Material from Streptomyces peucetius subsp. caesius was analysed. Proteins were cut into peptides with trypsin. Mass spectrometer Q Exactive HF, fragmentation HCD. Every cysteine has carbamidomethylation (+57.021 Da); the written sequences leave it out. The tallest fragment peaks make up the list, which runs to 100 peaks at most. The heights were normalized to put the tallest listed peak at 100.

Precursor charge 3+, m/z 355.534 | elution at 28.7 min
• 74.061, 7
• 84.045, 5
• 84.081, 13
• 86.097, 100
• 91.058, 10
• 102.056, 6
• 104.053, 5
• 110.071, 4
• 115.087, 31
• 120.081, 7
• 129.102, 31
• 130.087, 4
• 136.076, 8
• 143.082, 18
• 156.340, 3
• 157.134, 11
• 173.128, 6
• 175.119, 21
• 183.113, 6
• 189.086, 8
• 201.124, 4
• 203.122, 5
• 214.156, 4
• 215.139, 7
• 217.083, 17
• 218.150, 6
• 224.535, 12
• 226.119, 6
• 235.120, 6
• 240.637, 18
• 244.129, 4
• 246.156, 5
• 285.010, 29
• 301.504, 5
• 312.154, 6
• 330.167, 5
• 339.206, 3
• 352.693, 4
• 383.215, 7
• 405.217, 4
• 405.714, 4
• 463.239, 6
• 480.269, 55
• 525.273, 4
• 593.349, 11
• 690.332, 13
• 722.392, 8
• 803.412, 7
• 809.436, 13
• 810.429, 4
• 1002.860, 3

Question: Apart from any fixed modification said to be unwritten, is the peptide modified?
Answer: No reportable modification.

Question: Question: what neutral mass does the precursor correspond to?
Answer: 1063.580 Da, from (m/z − 1.00728) × 3.

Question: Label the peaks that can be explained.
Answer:
86.097,Imm-L/I
480.269,y4
115.087,a2
175.119,y1
240.637,y4²⁺
143.082,b2
217.083,int. SE
809.436,y7
593.349,y5
189.086,int. SE-CO
722.392,y6
383.215,y3
235.120,int. PH
183.113,int. LS-H2O
312.154,int. LSE-H2O
463.239,y4-NH3
173.128,int. LS-CO
102.056,Imm-E
246.156,y2
330.167,int. LSE
84.045,Imm-E-H2O
110.071,Imm-H
201.124,int. LS
405.217,y7²⁺
352.693,y6-H2O²⁺

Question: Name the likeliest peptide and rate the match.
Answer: {"AALSELPHAR": 0.99}

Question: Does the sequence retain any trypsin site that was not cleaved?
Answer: No missed cleavages.

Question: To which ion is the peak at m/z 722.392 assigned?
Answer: Identity of m/z 722.392: y6 - the last 6 residues (ELPHAR), charge 1+.